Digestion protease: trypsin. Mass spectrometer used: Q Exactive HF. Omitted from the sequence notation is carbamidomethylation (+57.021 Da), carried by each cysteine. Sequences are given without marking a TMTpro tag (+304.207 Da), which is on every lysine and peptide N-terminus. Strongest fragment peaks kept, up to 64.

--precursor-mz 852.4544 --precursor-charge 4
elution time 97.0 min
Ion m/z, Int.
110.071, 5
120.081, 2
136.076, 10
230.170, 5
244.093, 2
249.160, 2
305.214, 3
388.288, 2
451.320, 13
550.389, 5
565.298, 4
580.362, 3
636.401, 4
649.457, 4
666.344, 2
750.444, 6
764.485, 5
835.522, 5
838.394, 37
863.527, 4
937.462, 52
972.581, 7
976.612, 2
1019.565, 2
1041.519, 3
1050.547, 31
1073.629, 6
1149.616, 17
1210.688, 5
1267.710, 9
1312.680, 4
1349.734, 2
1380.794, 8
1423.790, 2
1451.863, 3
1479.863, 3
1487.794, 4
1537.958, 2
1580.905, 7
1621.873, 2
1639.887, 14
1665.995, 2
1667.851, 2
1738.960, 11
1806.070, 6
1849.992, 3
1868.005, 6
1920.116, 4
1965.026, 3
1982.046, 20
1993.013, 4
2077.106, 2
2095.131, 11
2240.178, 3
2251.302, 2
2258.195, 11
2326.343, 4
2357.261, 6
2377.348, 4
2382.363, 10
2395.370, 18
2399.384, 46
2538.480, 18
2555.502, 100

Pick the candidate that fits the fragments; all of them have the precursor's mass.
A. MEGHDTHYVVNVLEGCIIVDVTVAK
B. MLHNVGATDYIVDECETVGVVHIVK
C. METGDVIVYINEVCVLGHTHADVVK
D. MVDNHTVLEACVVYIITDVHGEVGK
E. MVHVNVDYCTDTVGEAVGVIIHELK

Option C: METGDVIVYINEVCVLGHTHADVVK.

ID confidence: 99%
Ions assigned:
| m/z | ion |
|---|---|
| 937.462 | b6 |
| 838.394 | b5 |
| 1050.547 | b7 |
| 1982.046 | y15 |
| 1149.616 | b8 |
| 1639.887 | y12 |
| 451.320 | y1 |
| 2258.195 | y17 |
| 2095.131 | y16 |
| 1738.960 | y13 |
| 136.076 | imm Y |
| 1267.710 | y9 |
| 1380.794 | y10 |
| 972.581 | y6 |
| 1073.629 | y7 |
| 2357.261 | y18 |
| 1868.005 | y14 |
| 1210.688 | y8 |
| 835.522 | y5 |
| 550.389 | y2 |
| 110.071 | imm H |
| 764.485 | y4 |
| 649.457 | y3 |
| 1312.680 | b9 |
| 565.298 | b2 |
| 1479.863 | y11 |
| 305.214 | whole tag |
| 2240.178 | y17-H2O |
| 1965.026 | y15-NH3 |
| 1849.992 | y14-H2O |
| 244.093 | internal NE |
| 666.344 | b3 |
| 2077.106 | y16-H2O |
| 1621.873 | y12-H2O |